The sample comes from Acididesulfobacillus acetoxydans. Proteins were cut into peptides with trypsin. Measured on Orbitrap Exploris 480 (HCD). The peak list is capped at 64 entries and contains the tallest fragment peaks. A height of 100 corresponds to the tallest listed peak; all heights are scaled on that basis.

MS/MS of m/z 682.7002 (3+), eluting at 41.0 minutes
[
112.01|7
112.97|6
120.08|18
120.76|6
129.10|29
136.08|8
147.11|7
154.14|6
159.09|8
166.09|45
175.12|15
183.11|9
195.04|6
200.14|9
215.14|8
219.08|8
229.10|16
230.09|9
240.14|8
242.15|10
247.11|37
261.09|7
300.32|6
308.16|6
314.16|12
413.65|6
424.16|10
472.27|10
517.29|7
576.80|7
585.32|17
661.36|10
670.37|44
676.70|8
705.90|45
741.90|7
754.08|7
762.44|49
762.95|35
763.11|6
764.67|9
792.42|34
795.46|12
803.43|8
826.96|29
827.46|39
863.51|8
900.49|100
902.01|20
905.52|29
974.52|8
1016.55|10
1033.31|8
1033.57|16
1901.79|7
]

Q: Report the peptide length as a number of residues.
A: Number of residues: 18.

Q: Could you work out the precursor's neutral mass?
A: From (m/z − 1.00728) × 3 we get 2045.079 Da.

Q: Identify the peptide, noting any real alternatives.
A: VM[Oxidation]FELAGIPEEVAREALR [confident]

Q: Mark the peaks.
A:
m/z 120.08: imm F
m/z 175.12: y(1)
m/z 183.11: b(2)-CH4SO
m/z 242.15: internal LAG
m/z 247.11: b(2)
m/z 424.16: internal M[Oxidation]FE
m/z 472.27: y(8) 2+
m/z 585.32: y(10) 2+
m/z 661.36: y(12)-H2O 2+
m/z 670.37: y(12) 2+
m/z 676.70: prec-H2O 3+
m/z 705.90: y(13) 2+
m/z 762.44: y(14) 2+
m/z 826.96: y(15) 2+
m/z 827.46: y(15) 2+ iso1
m/z 900.49: y(16) 2+
m/z 974.52: b(9)

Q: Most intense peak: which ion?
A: Peak at m/z 900.49, assigned y(16) 2+: the last 16 residues (FELAGIPEEVAREALR), charge 2+.

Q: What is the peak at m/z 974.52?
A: m/z 974.52 represents b(9), namely the first 9 residues (VMFELAGIP), charge 1+.

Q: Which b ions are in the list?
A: b2 and b9.